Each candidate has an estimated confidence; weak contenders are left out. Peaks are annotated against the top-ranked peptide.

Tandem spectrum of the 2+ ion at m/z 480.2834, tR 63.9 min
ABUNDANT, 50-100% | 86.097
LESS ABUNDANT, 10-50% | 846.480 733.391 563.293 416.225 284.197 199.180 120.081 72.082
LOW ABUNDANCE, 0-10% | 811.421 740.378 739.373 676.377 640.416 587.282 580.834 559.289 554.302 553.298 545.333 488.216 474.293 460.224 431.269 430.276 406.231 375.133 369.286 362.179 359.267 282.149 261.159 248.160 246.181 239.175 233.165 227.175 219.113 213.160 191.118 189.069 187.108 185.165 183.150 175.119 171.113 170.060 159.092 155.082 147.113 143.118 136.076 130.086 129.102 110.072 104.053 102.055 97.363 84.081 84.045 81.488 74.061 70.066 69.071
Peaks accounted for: 72.082 = imm. V, 84.081 = imm. K-NH3, 86.097 = imm. L/I, 104.053 = imm. M, 129.102 = y1-H2O, 130.086 = y1-NH3, 143.118 = int(IG-CO), 147.113 = y1, 171.113 = int(IG), 185.165 = int(LV-CO), 189.069 = int(GM), 199.180 = a2, 213.160 = int(LV), 227.175 = b2, 246.181 = y2, 284.197 = b3, 359.267 = y3, 375.133 = int(GMAD), 474.293 = y4, 545.333 = y5, 676.377 = y6, 733.391 = y7, 846.480 = y8
Proposed peptide: LIGMADLVK, 99%
Chemical formula: C43H78N10O12S
Mass error: +0.1 ppm
Cleavages seen: 8 of 8
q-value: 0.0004
Protein's organism: Paracoccus denitrificans
Observed mass: 958.552 Da

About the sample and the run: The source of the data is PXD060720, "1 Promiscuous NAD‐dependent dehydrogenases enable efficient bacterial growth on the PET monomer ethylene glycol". Organism: Paracoccus denitrificans SD1. Protease: trypsin. Setup: Orbitrap Exploris 480, HCD.